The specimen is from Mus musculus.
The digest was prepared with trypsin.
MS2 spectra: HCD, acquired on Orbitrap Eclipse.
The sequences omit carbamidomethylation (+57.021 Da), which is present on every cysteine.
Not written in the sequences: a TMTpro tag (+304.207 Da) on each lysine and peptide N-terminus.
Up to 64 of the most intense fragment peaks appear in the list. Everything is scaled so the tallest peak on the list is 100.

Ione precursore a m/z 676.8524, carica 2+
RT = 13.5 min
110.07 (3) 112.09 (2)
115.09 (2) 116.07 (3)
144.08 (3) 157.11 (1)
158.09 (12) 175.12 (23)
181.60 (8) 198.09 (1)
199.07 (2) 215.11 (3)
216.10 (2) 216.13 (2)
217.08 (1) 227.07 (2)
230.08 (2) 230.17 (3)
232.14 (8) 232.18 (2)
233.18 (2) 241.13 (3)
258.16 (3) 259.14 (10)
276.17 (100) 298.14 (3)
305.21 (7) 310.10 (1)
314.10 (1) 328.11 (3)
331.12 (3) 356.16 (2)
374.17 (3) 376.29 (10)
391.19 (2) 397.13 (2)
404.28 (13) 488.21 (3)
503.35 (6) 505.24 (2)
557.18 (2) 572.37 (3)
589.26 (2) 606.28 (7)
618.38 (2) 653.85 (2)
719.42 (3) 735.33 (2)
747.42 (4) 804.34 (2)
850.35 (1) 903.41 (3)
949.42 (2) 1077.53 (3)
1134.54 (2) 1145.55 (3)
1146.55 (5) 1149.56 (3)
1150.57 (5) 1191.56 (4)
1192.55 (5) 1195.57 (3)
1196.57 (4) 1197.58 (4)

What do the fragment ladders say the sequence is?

Precursor at m/z 676.8524 and 2+, hence neutral mass 1351.690 Da.

y series, reading in from the C-terminus, initial value water plus a proton (19.018):
y1 175.12: +156.10 = R
y2 276.17: +101.05 = T
y3 391.19: +115.02 = D
y4 505.24: +114.05 = N
y5 606.28: +101.04 = T
y6 735.33: +129.05 = E
y7 850.35: +115.02 = a gap consistent with D
y8 949.42: +99.07 = V
Gap from the last y ion to MH+: 403.28 = V with the terminal +304.21

b series, reading in from the N-terminus, initial value a proton (1.007):
b1 404.28: +403.27 = V with the terminal +304.21
b2 503.35: +99.07 = V
b3 618.38: +115.03 = a gap consistent with D
b4 747.42: +129.04 = E
b 1077.53: +330.11 = a gap, not read here
From the last b ion to the whole peptide (MH+ - H2O): 257.16 = a gap (could be R + T, in either order)

Putting the steps together: VV<gap 115.03>ETNDTR. This is not a full sequence.

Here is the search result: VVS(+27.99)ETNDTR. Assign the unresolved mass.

S(+27.99) accounts for the 115.03 gap (calc. 115.027).
Total: 1351.690 Da calculated, 1351.690 Da from the precursor.

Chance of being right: 90%
Ion assignments:
| m/z | ion |
|---|---|
| 175.12 | y1 |
| 276.17 | y2 |
| 391.19 | y3 |
| 505.24 | y4 |
| 606.28 | y5 |
| 735.33 | y6 |
| 850.35 | y7 |
| 949.42 | y8 |
| 404.28 | b1 |
| 503.35 | b2 |
| 618.38 | b3 |
| 747.42 | b4 |
| 1077.53 | b7 |
| 157.11 | y1-H2O |
| 158.09 | y1-NH3 |
| 258.16 | y2-H2O |
| 259.14 | y2-NH3 |
| 374.17 | y3-NH3 |
| 488.21 | y4-NH3 |
| 589.26 | y5-NH3 |
| 376.29 | a1 |
| 719.42 | a4 |
| 198.09 | int(TN-H2O) |
| 199.07 | int(DT-H2O) |
| 216.10 | int(TN) |
| 217.08 | int(DT) |
| 230.08 | int(ND) |
| 331.12 | int(TND) |
| 112.09 | imm(R-NH3) |
| 305.21 | whole tag |